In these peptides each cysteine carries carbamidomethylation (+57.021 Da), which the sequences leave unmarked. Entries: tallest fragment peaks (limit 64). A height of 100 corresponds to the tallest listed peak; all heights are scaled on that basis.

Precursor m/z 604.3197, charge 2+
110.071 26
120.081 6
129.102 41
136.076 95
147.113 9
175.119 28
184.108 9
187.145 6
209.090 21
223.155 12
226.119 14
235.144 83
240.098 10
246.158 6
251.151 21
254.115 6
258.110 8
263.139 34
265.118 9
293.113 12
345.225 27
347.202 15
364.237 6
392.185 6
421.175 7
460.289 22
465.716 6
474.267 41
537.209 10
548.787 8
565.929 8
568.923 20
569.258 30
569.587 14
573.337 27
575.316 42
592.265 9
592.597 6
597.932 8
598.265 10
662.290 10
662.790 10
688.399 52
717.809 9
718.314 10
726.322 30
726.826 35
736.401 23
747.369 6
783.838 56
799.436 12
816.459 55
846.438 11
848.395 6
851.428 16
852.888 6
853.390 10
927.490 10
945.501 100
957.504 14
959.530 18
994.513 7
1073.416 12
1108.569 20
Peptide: VYEQLDLTAR (confident, 99%)
Elemental formula: C53H86N14O18
Cleavages seen: 9 of 9
Organism: Mus musculus
Stretches of unproven order: none
Annotated peaks:
110.071 26 unassigned
120.081 6 unassigned
129.102 41 unassigned
136.076 95 imm. Y
147.113 9 unassigned
175.119 28 y(1)
184.108 9 unassigned
187.145 6 unassigned
209.090 21 unassigned
223.155 12 unassigned
226.119 14 unassigned
235.144 83 a(2)
240.098 10 int. EQ-H2O
246.158 6 y(2)
251.151 21 unassigned
254.115 6 unassigned
258.110 8 int. EQ
263.139 34 b(2)
265.118 9 int. YE-CO
293.113 12 int. YE
345.225 27 unassigned
347.202 15 y(3)
364.237 6 unassigned
392.185 6 b(3)
421.175 7 int. YEQ
460.289 22 y(4)
465.716 6 unassigned
474.267 41 unassigned
537.209 10 unassigned
548.787 8 unassigned
565.929 8 unassigned
568.923 20 unassigned
569.258 30 unassigned
569.587 14 unassigned
573.337 27 unassigned
575.316 42 y(5)
592.265 9 unassigned
592.597 6 unassigned
597.932 8 unassigned
598.265 10 unassigned
662.290 10 unassigned
662.790 10 unassigned
688.399 52 y(6)
717.809 9 unassigned
718.314 10 unassigned
726.322 30 unassigned
726.826 35 unassigned
736.401 23 unassigned
747.369 6 unassigned
783.838 56 unassigned
799.436 12 y(7)-NH3
816.459 55 y(7)
846.438 11 unassigned
848.395 6 unassigned
851.428 16 unassigned
852.888 6 unassigned
853.390 10 unassigned
927.490 10 y(8)-H2O
945.501 100 y(8)
957.504 14 unassigned
959.530 18 unassigned
994.513 7 unassigned
1073.416 12 unassigned
1108.569 20 y(9)

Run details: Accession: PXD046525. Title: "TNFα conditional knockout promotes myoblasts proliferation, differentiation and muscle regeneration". The sample originates from Mus musculus. Sample details: material: primary myoblasts; genotype: floxed control (Tnf flox); time: 2 days differentiation; extract: nuclear protein fraction. Proteins were cut into peptides with trypsin. Spectra were recorded on Orbitrap Exploris 480 using HCD fragmentation.